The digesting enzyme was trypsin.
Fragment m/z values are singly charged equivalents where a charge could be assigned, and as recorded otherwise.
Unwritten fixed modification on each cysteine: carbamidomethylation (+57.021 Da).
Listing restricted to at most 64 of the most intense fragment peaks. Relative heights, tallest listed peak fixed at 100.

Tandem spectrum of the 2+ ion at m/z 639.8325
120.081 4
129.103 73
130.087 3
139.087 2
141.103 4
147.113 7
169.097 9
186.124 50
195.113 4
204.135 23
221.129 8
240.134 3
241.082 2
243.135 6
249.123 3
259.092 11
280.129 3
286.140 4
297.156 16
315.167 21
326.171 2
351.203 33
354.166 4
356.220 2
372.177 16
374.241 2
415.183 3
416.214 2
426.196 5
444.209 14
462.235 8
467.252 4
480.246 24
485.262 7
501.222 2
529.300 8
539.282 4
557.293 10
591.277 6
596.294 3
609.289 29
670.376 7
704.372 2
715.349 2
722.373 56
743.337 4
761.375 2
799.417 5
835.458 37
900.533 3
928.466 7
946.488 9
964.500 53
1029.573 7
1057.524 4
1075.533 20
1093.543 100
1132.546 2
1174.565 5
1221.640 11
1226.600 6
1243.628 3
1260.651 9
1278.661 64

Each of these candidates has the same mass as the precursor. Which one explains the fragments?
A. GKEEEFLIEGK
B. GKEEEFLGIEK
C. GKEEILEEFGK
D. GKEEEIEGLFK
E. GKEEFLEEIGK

C

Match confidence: 99%
Annotation: {"immonium F": 120.081, "y1-H2O": 129.103, "y1-NH3": 130.087, "y1": 147.113, "b2-NH3": 169.097, "b2": 186.124, "y2": 204.135, "internal-EE-H2O": 241.082, "internal-EI": 243.135, "internal-EE": 259.092, "b3-H2O": 297.156, "b3": 315.167, "y3": 351.203, "internal-EEI-H2O": 354.166, "internal-EIL": 356.220, "internal-EEI": 372.177, "a4": 416.214, "b4-H2O": 426.196, "b4": 444.209, "y4-H2O": 462.235, "y4": 480.246, "internal-EEIL": 485.262, "a5": 529.300, "b5-H2O": 539.282, "b5": 557.293, "y5-H2O": 591.277, "y5": 609.289, "b6": 670.376, "y6": 722.373, "b7": 799.417, "y7": 835.458, "b8": 928.466, "y8-H2O": 946.488, "y8": 964.500, "b9-H2O": 1057.524, "b9": 1075.533, "y9": 1093.543, "b10": 1132.546, "y10": 1221.640, "p": 1278.661}